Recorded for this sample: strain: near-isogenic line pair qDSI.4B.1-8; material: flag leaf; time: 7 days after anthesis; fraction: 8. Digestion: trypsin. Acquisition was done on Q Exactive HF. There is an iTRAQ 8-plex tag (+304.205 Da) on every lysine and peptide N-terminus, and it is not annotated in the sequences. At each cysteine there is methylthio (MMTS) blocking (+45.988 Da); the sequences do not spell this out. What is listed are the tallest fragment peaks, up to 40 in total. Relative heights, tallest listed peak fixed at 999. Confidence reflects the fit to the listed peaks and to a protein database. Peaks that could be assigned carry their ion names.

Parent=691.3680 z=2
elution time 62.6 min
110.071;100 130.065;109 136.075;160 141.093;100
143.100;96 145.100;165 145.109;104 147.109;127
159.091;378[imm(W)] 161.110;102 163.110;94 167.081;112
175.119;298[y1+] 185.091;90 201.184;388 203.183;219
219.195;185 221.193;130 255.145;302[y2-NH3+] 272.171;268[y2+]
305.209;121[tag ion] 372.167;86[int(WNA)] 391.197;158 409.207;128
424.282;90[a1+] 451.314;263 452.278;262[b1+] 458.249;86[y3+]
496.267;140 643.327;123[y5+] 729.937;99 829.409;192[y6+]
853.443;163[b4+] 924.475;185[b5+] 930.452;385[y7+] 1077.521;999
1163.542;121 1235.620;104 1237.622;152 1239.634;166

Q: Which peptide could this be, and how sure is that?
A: FTWNAWPR
Certainty: firm, 99%
Not ruled out: none in contention

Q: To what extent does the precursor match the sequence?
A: Since the calculated m/z is 691.3696, the error works out to -2.3 ppm.

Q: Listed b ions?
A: b1, b4 and b5.

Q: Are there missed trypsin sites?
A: It has none.

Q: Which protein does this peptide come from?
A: Protein transport protein SEC23 (CFC21_052323, A0A9R1G9T0), residues 22 to 29 (shared; other genes: 2).